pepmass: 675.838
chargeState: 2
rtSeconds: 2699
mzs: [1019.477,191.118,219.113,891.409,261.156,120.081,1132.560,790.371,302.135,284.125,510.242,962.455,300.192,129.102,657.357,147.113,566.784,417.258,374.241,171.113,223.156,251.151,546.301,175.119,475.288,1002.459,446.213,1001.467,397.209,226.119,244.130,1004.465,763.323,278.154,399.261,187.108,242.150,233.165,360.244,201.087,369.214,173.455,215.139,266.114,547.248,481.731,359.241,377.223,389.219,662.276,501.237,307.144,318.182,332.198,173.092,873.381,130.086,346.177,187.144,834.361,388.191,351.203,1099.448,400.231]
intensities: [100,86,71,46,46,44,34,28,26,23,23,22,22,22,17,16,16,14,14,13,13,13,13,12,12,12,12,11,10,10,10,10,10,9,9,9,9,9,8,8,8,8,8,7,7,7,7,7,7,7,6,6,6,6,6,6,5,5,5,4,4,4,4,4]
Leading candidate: AFLGATDEENRK, probability 0.99
PTMs: none; Molecular formula: C57H91N17O21; Matched intensity: 57%; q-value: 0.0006; Protein's organism: Fusobacterium nucleatum; Observed mass: 1349.661 Da; Order not fixed by the main ion series: A1-F2, D7-E8, N10-R11
Peak labels:
mz,ion
120.081,imm(F)
129.102,y1-H2O
130.086,y1-NH3
147.113,y1
171.113,internal-LG
173.092,internal-AT
191.118,a2
219.113,b2
242.150,internal-LGA
318.182,internal-FLG
332.198,b3
389.219,b4
400.231,y3-NH3
417.258,y3
446.213,y7²⁺
481.731,y8²⁺
501.237,y9-H2O²⁺
510.242,y9²⁺
546.301,y4
566.784,y10²⁺
790.371,y6
962.455,y8
1001.467,y9-H2O
1002.459,y9-NH3
1019.477,y9
1132.560,y10

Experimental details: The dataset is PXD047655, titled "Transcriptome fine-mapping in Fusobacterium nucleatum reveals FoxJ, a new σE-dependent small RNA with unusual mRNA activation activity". Derived from Fusobacterium nucleatum subsp. nucleatum ATCC 23726. Experimental condition: strain: ATCC 23726; material: cells; genome: NZ_CP028109.1. The digest was prepared with trypsin. The instrument in this experiment was Orbitrap Fusion; ions were fragmented by HCD.